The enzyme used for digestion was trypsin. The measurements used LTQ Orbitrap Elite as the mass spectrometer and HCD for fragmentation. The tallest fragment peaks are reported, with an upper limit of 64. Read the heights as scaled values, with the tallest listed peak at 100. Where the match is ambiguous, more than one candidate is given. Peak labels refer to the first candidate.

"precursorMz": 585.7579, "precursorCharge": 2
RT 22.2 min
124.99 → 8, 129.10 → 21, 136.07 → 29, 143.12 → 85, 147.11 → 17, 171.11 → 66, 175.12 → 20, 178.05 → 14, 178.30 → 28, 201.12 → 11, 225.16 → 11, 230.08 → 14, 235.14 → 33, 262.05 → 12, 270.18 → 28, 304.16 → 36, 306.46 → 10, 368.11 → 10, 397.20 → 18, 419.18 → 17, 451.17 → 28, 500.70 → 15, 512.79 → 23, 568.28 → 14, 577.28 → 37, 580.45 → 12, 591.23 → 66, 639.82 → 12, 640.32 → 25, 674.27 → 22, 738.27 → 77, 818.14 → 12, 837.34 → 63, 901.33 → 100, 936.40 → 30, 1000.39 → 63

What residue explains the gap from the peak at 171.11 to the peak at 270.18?
Subtraction gives 99.07, which matches the residue mass of valine (V) (99.07).

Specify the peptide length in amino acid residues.
10 residues long.

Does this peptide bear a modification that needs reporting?
Yes. What should be reported: oxidation on M5.

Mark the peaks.
901.33 [y7]; 143.12 [a2]; 738.27 [y6]; 171.11 [b2]; 591.23 [y5]; 837.34 [y7-CH4SO]; 1000.39 [y8]; 304.16 [y2]; 936.40 [y8-CH4SO]; 136.07 [imm Y]; 270.18 [b3]; 451.17 [y7^2]; 674.27 [y6-CH4SO]; 175.12 [y1]; 419.18 [y3]; 500.70 [y8^2]

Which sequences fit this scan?
AVVYM[Oxidation]GDDER
Estimated confidence: 99%
Other contenders: -

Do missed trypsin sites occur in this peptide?
None were missed.

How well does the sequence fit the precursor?
The computed m/z is 585.7584; the error is therefore -0.9 ppm.

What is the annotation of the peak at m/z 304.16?
What appears at m/z 304.16 is y2, namely the last 2 residues (ER), charge 1+.